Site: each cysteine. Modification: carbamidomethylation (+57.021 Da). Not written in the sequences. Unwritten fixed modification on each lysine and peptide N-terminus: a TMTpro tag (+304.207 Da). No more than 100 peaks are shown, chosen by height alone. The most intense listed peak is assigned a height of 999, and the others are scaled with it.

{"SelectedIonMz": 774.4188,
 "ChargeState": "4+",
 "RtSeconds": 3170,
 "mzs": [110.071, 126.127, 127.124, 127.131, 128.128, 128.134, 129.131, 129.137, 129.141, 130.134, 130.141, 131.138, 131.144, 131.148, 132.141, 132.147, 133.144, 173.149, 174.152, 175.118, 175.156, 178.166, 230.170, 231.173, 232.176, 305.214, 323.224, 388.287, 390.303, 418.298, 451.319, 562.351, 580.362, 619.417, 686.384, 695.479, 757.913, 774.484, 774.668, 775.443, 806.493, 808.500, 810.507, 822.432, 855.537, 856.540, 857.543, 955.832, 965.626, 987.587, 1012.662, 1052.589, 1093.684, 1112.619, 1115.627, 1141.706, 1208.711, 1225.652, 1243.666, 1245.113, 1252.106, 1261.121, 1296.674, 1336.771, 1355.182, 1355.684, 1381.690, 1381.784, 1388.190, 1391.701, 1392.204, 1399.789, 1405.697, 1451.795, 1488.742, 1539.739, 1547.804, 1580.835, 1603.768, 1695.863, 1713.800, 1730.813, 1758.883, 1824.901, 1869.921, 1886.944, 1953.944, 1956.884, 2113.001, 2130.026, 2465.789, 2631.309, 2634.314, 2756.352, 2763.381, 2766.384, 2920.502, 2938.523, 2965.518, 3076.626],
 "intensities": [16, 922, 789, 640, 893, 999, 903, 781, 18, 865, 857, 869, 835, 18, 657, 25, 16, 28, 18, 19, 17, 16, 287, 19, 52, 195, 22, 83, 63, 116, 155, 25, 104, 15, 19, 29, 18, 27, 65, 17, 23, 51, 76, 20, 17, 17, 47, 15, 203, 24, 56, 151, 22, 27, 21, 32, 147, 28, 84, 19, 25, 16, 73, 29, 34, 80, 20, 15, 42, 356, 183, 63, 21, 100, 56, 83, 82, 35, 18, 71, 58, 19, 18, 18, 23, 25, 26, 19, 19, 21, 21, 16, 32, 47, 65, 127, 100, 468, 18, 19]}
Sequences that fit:
1. LKDQDQDEDEEEKEK, probability 99%
Mods: only the fixed ones
Error: +0.0 ppm
Matched intensity: 77%
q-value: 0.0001
From protein: General transcription factor IIF subunit 1 (Gtf2f1, Q3THK3)
Location: 182-196
Taxon: Mus musculus
Residues the ladder does not order: K2-D3
Annotated peaks: 128.13 reporter ion; 126.13 reporter ion; 129.13 reporter ion; 128.13 reporter ion; 131.14 reporter ion; 130.13 reporter ion; 130.14 reporter ion; 131.14 reporter ion; 127.12 reporter ion; 129.14 reporter ion; 132.14 reporter ion; 127.13 reporter ion; 965.63 b3; 305.21 tag ion; 451.32 y1; 1208.71 b5; 418.30 b1; 580.36 y2; 1451.80 b7; 1695.86 b9; 1399.79 y6; 390.30 a1; 1012.66 y3; 1580.84 b8; 1141.71 y4; 1336.77 b6; 1953.94 b11; 562.35 y2-H2O; 1886.94 y10; 132.15 reporter ion; 1869.92 y10-NH3; 1093.68 b4; 2130.03 y12; 822.43 y8^2; 2113.00 y12-NH3; 129.14 reporter ion; 757.91 y7^2; 1758.88 y9; 131.15 reporter ion; 1824.90 b10; 133.14 reporter ion; 1381.78 y6-H2O

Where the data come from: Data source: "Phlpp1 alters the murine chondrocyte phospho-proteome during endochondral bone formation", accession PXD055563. Species sampled: Mus musculus. Sample details: material: chondrocytes; extract: total protein (unenriched); fraction: 10. Digest: trypsin. The mass spectrometer was Orbitrap Fusion Lumos.